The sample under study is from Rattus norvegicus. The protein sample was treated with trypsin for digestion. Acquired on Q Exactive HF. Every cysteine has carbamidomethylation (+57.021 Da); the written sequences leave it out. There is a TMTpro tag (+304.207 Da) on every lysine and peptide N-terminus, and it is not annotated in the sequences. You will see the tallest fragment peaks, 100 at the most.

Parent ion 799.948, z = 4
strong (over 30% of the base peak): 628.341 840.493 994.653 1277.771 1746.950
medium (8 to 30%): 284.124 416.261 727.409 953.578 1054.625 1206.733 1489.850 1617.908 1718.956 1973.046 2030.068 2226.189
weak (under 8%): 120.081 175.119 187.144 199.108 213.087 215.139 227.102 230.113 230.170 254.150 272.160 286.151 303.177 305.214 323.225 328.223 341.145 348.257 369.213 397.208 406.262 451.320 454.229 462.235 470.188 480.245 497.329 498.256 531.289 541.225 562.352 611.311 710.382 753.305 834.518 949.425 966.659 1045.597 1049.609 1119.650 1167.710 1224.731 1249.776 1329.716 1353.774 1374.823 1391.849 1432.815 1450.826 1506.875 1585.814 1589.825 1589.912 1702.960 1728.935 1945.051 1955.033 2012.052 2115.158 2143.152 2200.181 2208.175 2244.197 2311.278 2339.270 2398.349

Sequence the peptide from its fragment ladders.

The precursor is at m/z 799.948, its charge is 4+, and its neutral mass is 3195.763 Da.

Starting from water plus a proton (19.018), the y series reads from the C-terminus:
y1 175.119: +156.101 = R
y2 303.177: +128.058 = Q
y3 416.261: +113.084 = L/I
y4 531.289: +115.028 = D
y5 628.341: +97.052 = P
y6 727.409: +99.068 = V
y7 840.493: +113.084 = L/I
y8 953.578: +113.085 = L/I
y9 1054.625: +101.047 = T
y10 1167.710: +113.085 = L/I
y11 1224.731: +57.021 = G
y12 1353.774: +129.043 = E
y13 1450.826: +97.052 = P
From the end of the y ladder to the whole peptide (MH+): 1745.94 = a gap of unknown composition

b ladder as read from the N-terminus, with a proton (1.007) as the base:
b1 406.262: +405.255 = T with the terminal +304.21
b? 562.352: +156.090 = possibly R, or G + V (order not shown)
b? 994.653: +432.301 = K(+304.21)
b? 1206.733: +212.080 = possibly D + P (order not shown)
b? 1277.771: +71.038 = A
b? 1374.823: +97.052 = P
b? 1489.850: +115.027 = D
b? 1617.908: +128.058 = Q
b? 1746.950: +129.042 = E
b? 1973.046: +226.096 = possibly E + P (order not shown)
b? 2030.068: +57.022 = G
b? 2143.152: +113.084 = L/I
b? 2244.197: +101.045 = T

Partial sequence: T{156.090}K{212.080}APDQEPEGLTLLVPDLQR. Any L could be I.

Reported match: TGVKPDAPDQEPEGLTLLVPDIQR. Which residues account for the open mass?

GV weighs 156.090, for the gap of 156.090.
PD weighs 212.080, for the gap of 212.080.
Its calculated mass is 3195.764 Da, and the precursor gives 3195.763.

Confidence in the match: 0.99
Ion assignments: 175.12: y1; 187.14: internal LT-CO; 199.11: internal EP-CO; 213.09: internal PD; 215.14: internal LT; 227.10: internal EP; 254.15: internal GLT-H2O; 272.16: internal GLT; 284.12: internal PDA; 286.15: y2-NH3; 303.18: y2; 305.21: whole tag; 328.22: internal LTL; 341.15: internal PDQ; 397.21: internal PEGL; 406.26: b1; 416.26: y3; 454.23: internal PDIQ; 470.19: internal PDQE; 498.26: internal PEGLT; 531.29: y4; 562.35: b3; 611.31: y5-NH3; 628.34: y5; 710.38: y6-NH3; 727.41: y6; 840.49: y7; 953.58: y8; 966.66: a4; 994.65: b4; 1054.63: y9; 1167.71: y10; 1206.73: b6; 1224.73: y11; 1249.78: a7; 1277.77: b7; 1353.77: y12; 1374.82: b8; 1432.82: y13-H2O; 1450.83: y13; 1489.85: b9; 1589.91: a10; 1617.91: b10; 1718.96: a11; 1728.94: b11-H2O; 1746.95: b11; 1945.05: a13; 1955.03: b13-H2O; 1973.05: b13; 2012.05: b14-H2O; 2030.07: b14; 2115.16: a15; 2143.15: b15; 2226.19: b16-H2O; 2244.20: b16; 2339.27: b17-H2O